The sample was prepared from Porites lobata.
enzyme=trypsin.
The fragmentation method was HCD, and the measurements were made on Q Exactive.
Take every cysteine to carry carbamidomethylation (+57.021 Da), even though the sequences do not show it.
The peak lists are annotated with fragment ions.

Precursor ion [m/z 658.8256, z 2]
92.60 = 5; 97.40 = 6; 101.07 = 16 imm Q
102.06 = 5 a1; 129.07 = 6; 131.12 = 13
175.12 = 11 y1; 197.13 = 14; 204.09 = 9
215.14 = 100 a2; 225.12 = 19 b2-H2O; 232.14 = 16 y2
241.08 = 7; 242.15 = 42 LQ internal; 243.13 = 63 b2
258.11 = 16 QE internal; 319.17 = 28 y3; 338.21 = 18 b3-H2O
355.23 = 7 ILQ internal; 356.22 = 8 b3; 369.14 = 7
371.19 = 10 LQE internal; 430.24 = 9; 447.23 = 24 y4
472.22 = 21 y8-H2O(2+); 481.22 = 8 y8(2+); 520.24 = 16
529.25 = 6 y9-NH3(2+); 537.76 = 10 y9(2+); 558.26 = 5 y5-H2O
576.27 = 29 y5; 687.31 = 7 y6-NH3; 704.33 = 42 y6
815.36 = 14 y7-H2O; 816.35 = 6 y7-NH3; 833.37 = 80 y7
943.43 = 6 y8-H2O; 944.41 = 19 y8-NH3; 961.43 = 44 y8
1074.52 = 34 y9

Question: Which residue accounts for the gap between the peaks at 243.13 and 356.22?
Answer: Subtraction gives 113.09, which matches the residue mass of leucine or isoleucine (L/I) (113.08).

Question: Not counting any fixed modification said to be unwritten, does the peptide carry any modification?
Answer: Modifications to report: none.

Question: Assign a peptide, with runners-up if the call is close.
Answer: EILQEQEQSGR (99%)

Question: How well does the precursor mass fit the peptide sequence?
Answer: By calculation the m/z is 658.8257, which means an error of -0.1 ppm.